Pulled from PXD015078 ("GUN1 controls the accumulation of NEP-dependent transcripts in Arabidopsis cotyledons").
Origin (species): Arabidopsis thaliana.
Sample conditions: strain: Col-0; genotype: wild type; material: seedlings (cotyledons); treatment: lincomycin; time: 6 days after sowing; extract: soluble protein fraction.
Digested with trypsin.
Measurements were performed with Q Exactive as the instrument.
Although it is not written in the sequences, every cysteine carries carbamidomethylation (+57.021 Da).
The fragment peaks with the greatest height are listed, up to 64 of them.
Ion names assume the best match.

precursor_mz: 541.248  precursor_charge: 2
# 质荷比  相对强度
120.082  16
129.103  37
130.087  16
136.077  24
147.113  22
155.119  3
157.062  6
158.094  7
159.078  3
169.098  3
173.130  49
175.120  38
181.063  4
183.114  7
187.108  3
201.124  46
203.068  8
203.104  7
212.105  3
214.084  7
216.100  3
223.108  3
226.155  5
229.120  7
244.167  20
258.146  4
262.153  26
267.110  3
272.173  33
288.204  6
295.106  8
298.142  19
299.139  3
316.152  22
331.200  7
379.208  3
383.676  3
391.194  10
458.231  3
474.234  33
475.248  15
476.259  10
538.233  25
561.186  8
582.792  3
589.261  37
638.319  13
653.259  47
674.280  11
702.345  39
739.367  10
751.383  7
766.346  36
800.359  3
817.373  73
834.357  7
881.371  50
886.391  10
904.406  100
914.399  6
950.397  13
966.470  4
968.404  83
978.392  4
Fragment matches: 158.094 -> y1-NH3 | 173.130 -> a2 | 175.120 -> y1 | 183.114 -> b2-H2O | 201.124 -> b2 | 203.068 -> internal SD | 229.120 -> internal DL | 262.153 -> y2 | 298.142 -> b3-H2O | 316.152 -> b3 | 383.676 -> y6++ | 391.194 -> y3 | 474.234 -> y4-CH4SO | 538.233 -> y4 | 589.261 -> y5-CH4SO | 653.259 -> y5 | 702.345 -> y6-CH4SO | 766.346 -> y6 | 817.373 -> y7-CH4SO | 881.371 -> y7 | 904.406 -> y8-CH4SO | 950.397 -> y8-H2O | 968.404 -> y8
Best hit: ISDLDM[Oxidation]ESR (99%)
Elemental formula: C42H72N12O19S; Share of listed intensity explained: 68%; Bonds covered: 8 of 8; Observed mass: 1080.481 Da